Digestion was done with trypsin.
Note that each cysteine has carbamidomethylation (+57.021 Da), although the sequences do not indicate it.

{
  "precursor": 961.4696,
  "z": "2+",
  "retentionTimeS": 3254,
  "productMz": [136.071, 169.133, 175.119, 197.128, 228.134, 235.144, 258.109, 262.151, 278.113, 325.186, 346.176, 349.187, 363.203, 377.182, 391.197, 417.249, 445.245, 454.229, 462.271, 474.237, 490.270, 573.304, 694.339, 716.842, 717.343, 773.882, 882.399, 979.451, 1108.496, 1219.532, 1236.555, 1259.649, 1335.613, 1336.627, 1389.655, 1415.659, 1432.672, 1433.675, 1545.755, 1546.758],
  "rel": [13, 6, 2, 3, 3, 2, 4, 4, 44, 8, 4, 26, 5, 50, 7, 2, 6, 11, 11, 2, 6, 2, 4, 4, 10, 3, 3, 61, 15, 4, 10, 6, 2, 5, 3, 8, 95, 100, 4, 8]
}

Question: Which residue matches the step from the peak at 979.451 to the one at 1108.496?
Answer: The spacing of 129.045 matches glutamate (E), whose residue mass is 129.043.

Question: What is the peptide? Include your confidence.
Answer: GGYVIPVQEPGMTTTESR (prob. 99%)

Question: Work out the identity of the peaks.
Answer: y13 isotope (1433.675); y13 (1432.672); y9 (979.451); b4 (377.182); b3 (278.113); a4 (349.187); y10 (1108.496); a5 (462.271); internal PVQE (454.229); y11 (1236.555); y13-17 (1415.659); internal PVQ (325.186); y3 (391.197); b5 (490.270); internal PV-28 (169.133); y11-17 (1219.532); internal QE (258.109); y14 (1545.755); y2 (262.151); y13^2+ (716.842); y6 (694.339); internal PV (197.128); y8 (882.399); internal VQ (228.134); y4-18 (474.237); y12 (1335.613); y1 (175.119)